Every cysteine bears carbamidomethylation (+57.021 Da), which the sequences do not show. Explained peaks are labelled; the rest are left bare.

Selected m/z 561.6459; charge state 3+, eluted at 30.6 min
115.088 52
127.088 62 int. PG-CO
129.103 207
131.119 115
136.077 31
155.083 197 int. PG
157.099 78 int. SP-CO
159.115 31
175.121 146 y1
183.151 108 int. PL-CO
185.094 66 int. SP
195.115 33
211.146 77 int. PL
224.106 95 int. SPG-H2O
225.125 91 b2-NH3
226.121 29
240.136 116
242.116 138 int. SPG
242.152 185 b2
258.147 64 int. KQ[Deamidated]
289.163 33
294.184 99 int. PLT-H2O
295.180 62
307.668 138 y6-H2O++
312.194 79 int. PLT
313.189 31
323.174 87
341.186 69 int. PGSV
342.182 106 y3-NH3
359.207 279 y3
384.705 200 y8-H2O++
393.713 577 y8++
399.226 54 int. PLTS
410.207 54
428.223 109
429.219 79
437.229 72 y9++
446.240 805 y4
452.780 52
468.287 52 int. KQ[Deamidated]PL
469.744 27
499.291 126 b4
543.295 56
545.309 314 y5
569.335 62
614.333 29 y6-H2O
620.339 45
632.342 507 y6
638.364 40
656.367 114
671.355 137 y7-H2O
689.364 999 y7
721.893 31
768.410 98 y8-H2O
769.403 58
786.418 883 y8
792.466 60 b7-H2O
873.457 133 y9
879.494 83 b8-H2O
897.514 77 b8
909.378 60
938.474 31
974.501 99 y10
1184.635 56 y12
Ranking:
  LQKQ[Deamidated]PLTSPGSVSPSR, probability 0.98
Theoretical neutral mass: 1681.8999 Da; Cleavages seen: 11 of 15; Source protein: Dematin (DMTN, Q08495); Protein's organism: Homo sapiens; Measured neutral mass: 1681.916 Da

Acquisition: Origin (species): Homo sapiens. For digestion, trypsin was used. Tandem mass spectra were obtained by HCD.